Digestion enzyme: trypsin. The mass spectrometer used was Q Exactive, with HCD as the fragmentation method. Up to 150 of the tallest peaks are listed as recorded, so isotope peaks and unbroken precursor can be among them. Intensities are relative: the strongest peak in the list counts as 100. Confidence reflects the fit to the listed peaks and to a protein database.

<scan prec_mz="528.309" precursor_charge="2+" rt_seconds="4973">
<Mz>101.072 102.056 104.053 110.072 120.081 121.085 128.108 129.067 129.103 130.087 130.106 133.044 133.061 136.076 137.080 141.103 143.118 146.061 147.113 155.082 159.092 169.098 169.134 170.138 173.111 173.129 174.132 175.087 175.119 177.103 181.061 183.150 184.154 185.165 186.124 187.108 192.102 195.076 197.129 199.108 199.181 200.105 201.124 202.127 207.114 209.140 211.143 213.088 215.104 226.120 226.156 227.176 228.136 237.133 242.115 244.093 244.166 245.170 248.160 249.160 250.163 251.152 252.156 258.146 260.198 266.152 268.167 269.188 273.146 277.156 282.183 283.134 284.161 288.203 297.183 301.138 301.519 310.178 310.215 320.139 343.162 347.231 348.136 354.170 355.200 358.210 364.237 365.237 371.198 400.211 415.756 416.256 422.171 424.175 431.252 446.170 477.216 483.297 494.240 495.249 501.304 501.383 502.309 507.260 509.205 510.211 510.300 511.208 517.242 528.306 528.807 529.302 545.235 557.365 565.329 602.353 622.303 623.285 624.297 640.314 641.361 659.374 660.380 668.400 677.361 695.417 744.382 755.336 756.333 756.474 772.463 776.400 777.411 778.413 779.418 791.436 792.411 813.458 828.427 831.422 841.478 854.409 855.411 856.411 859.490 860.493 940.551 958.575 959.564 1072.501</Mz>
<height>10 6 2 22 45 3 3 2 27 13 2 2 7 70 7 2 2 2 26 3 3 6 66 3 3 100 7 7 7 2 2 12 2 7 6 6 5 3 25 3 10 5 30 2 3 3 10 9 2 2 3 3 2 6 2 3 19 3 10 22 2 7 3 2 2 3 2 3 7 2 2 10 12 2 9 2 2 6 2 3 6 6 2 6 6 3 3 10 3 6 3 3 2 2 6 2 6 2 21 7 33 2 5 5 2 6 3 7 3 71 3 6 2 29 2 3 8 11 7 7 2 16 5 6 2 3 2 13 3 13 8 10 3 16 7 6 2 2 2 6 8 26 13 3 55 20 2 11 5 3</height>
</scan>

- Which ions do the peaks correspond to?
  y1 (147.11); y2 (260.20); y3 (347.23); y5 (501.30); y6 (602.35); y7 (659.37); y8 (772.46); y9 (859.49); b2 (197.13); b3 (284.16); y1-H2O (129.10); y1-NH3 (130.09); y5-H2O (483.30); y7-H2O (641.36); y9-H2O (841.48); y10-H2O (940.55); b3-H2O (266.15); b9-H2O (778.41); a2 (169.13); prec++ (528.31); internal-PGS (242.12); internal-SLG (258.15); internal-TPGS (343.16); internal-PGSL (355.20); y1-H2O 13C (130.11); a2 13C (170.14); y5 13C (502.31); prec++ 13C (528.81); y7 13C (660.38); b9-H2O 13C (779.42); y9 13C (860.49)

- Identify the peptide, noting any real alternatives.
  PVSLGTPGSLK
Reliability: near certain, 99%

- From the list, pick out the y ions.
  y1, y2, y3, y5, y6, y7, y8 and y9.